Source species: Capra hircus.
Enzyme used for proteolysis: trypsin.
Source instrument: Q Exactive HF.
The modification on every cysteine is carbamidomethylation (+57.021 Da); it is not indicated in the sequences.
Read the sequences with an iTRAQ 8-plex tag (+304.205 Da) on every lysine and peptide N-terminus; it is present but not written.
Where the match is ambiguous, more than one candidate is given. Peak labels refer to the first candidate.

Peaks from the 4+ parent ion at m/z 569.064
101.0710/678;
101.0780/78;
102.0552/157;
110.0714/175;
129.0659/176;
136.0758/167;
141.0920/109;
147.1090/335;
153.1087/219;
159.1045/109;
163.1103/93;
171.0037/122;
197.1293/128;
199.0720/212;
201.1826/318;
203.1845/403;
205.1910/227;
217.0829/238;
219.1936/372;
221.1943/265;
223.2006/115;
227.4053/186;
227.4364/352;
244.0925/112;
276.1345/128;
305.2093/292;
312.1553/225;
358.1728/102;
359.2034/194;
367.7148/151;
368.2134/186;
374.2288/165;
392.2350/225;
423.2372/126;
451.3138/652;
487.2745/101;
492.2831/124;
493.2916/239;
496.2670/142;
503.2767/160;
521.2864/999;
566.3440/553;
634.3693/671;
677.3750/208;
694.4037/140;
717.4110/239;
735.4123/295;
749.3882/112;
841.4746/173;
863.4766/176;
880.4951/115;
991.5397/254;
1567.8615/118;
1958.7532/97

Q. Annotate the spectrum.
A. 101.0710 [imm. Q], 102.0552 [imm. E], 358.1728 [internal-TQQ], 451.3138 [y1], 493.2916 [a2], 503.2767 [b2-18], 521.2864 [b2], 566.3440 [y2], 634.3693 [b3], 677.3750 [y3-17], 694.4037 [y3], 717.4110 [b4-18], 735.4123 [b4], 841.4746 [y4], 863.4766 [b5], 991.5397 [b6]

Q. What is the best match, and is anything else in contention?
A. SELTQQLNTLFQDK (highly likely, 90%)

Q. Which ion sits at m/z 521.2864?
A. Peak m/z 521.2864 -> b2: the first 2 residues (SE), charge 1+.

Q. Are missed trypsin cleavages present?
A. Missed cleavages: none.

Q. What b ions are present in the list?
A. b2, b3, b4, b5 and b6.